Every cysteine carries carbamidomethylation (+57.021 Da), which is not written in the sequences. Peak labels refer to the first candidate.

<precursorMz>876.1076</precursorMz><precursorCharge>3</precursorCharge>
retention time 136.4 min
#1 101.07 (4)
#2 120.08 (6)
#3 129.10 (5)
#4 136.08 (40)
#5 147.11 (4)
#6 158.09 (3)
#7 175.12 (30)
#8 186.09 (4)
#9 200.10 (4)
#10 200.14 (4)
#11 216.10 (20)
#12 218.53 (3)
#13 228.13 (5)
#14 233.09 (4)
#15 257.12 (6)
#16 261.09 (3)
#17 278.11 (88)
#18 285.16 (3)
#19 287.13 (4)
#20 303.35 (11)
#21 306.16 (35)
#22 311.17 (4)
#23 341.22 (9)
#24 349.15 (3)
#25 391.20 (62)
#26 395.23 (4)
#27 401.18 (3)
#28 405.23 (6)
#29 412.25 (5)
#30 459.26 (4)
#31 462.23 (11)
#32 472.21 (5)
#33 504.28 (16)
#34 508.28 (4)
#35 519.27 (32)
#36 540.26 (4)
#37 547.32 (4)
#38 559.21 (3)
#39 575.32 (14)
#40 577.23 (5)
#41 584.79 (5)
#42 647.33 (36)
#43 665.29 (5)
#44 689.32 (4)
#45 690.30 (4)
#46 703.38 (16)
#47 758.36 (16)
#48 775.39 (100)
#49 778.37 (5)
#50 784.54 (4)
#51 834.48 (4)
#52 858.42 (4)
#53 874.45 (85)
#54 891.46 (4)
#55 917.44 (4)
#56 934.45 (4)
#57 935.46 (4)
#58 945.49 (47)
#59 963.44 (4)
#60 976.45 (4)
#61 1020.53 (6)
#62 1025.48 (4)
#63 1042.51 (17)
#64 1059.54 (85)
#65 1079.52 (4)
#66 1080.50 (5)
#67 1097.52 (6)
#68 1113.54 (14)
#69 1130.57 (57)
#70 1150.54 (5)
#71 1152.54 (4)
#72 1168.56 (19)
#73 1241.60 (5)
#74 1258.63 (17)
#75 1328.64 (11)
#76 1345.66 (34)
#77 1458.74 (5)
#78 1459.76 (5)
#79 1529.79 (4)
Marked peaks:
175.12 → y1
306.16 → y2
405.23 → y3
519.27 → y4
647.33 → y5
775.39 → y6
874.45 → y7
945.49 → y8
1059.54 → y9
1130.57 → y10
1258.63 → y11
1345.66 → y12
1458.74 → y13
1529.79 → y14
278.11 → b2
391.20 → b3
504.28 → b4
575.32 → b5
703.38 → b6
934.45 → b9
1097.52 → b10
1168.56 → b11
158.09 → y1-NH3
758.36 → y6-NH3
1042.51 → y9-NH3
1113.54 → y10-NH3
1241.60 → y11-NH3
1328.64 → y12-NH3
261.09 → b2-NH3
917.44 → b9-NH3
1079.52 → b10-H2O
1080.50 → b10-NH3
547.32 → a5
186.09 → int(AN)
200.10 → int(AQ)
200.14 → int(NL-CO)
216.10 → int(QS)
228.13 → int(NL)
257.12 → int(QQ)
285.16 → int(NAV)
287.13 → int(AQS)
341.22 → int(NLL)
401.18 → int(SQAN)
412.25 → int(NLLA)
101.07 → immonium Q
136.08 → immonium Y
935.46 → b9 isotope
Candidate: YNLLAQSGSYALSQANAVQQNVMR
Certainty: very high
Chemical formula: C112H180N34O37S
Cleavages seen: 20 of 23
Source protein: Flagellin (NAMH_1612, B9L6L1)
Position in protein: 463-486
Measured neutral mass: 2625.301 Da

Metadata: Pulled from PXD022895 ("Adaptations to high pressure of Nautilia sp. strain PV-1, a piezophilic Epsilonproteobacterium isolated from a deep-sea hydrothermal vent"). Organism(s): Nautilia sp. PV-1. Protein digestion was performed with trypsin. What were the spectra measured on? Q Exactive HF.